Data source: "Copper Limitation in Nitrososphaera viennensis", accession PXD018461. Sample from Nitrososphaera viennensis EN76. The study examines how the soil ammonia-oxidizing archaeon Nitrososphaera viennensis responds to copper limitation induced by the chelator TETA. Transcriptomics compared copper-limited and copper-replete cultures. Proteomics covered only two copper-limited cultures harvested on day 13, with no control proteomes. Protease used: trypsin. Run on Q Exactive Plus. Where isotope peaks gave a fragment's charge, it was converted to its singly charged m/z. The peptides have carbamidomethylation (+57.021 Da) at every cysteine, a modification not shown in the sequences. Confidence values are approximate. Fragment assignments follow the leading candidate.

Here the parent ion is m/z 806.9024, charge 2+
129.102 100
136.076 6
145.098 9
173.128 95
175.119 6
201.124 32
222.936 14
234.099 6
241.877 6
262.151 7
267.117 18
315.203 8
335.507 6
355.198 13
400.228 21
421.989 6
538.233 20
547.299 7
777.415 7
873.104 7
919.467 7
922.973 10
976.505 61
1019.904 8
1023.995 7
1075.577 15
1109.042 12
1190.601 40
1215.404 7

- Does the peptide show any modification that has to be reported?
  Modifications to report: none.

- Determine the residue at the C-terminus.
  Arginine, symbol R.

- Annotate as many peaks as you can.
  y1 +R 175.119, y4 +PGA 400.228, y5 +F 547.299, y9 976.505, y10 +V 1075.577, y11 +D 1190.601, b4 538.233, a2 267.117, immonium Y 136.076

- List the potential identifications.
  MYKDVGQMIFPGAR
Estimated confidence: very high, 99%

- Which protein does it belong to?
  ArnR1-like winged helix-turn-helix domain-containing protein (NVIE_010560, A0A060HIB8), residues 65 to 78.

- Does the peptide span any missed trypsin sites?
  1, namely after K3.

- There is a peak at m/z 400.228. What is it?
  m/z 400.228 is assigned as y4, that is, the last 4 residues (PGAR), charge 1+.